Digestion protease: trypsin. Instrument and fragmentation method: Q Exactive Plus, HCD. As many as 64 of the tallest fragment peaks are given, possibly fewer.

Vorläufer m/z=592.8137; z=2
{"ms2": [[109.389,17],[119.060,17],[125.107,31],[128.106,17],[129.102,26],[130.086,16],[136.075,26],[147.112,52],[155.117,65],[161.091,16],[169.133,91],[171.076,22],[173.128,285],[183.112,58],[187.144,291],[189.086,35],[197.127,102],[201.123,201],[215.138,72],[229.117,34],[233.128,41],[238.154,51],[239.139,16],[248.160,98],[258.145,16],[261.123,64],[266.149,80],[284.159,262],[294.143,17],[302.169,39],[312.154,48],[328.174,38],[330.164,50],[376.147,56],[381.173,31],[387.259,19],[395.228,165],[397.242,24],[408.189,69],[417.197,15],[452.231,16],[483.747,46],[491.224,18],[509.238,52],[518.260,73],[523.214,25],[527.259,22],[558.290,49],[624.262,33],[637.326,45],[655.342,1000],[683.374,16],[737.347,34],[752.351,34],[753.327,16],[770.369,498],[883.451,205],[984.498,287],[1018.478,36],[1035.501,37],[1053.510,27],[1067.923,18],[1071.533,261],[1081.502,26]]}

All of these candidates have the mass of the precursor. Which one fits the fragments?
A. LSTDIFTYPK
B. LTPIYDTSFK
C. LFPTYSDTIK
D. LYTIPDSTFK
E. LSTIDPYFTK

E, that is, LSTIDPYFTK. How many b and y ions match? 9 for A, 3 for B, 2 for C, 3 for D and 12 for E.

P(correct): 99%
Peak assignments: 129.102: y1-H2O; 130.086: y1-NH3; 136.075: imm. Y; 147.112: y1; 161.091: int ST-CO; 171.076: int ST-H2O; 173.128: a2; 183.112: b2-H2O; 187.144: int TI-CO; 189.086: int ST; 197.127: int TI-H2O; 201.123: b2; 215.138: int TI; 229.117: int ID; 233.128: int PY-CO; 248.160: y2; 261.123: int PY; 284.159: b3-H2O; 302.169: b3; 312.154: int TID-H2O; 328.174: y5(2+); 330.164: int TID; 376.147: int DPY; 395.228: y3; 397.242: b4-H2O; 408.189: int PYF; 417.197: int STID; 483.747: y8-H2O(2+); 509.238: int PYFT; 523.214: int DPYF; 527.259: y9-H2O(2+); 558.290: y4; 637.326: y5-H2O; 655.342: y5; 752.351: y6-H2O; 770.369: y6; 883.451: y7; 984.498: y8; 1071.533: y9